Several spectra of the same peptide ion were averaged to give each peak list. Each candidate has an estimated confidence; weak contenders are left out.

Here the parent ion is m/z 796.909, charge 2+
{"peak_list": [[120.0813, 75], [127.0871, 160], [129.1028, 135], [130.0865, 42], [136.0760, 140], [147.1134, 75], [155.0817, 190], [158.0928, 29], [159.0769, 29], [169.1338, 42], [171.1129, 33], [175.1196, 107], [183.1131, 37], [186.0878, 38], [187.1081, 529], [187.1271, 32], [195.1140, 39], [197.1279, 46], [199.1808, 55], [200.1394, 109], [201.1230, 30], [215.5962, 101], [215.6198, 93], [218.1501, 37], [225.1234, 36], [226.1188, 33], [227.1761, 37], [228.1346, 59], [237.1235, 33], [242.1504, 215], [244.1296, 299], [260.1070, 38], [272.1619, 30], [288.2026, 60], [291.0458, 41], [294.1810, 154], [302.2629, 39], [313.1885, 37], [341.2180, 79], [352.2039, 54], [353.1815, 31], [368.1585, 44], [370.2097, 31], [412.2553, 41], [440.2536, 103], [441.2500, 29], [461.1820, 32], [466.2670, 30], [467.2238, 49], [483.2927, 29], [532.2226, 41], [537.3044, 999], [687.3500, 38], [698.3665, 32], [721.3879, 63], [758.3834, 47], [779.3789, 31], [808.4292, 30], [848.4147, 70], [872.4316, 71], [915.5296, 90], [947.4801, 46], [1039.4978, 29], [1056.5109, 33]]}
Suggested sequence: LQVAAGM[Oxidation]ANPSPPVGPA
P(correct): 99%
Chemical formula: C69H113N19O22S; Theoretical neutral mass: 1591.8028 Da; Share of listed intensity explained: 67%; Cleavages seen: 11 of 16; Protein match: Large ribosomal subunit protein uL11 (rplK, P0A7J7)
Explained peaks: GP-CO internal at 127.0871, GP internal at 155.0817, AN-CO internal at 158.0928, PV-CO internal at 169.1338, VA internal at 171.1129, AN internal at 186.0878, y2 at 187.1081, PP internal at 195.1140, PV internal at 197.1279, QV-CO internal at 200.1394, b2-NH3 at 225.1234, y3-H2O at 226.1188, QV internal at 228.1346, b2 at 242.1504, y3 at 244.1296, PPV internal at 294.1810, b3 at 341.2180, QVAA internal at 370.2097, b4 at 412.2553, y5 at 440.2536, y5 iso1 at 441.2500, b5-NH3 at 466.2670, b5 at 483.2927, y6 at 537.3044, b7 at 687.3500, y8 at 721.3879, b8 at 758.3834, b9-CH4SO at 808.4292, b9 at 872.4316, b11-NH3 at 1039.4978, b11 at 1056.5109

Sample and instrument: Taxon: Escherichia coli. Frag. method: HCD.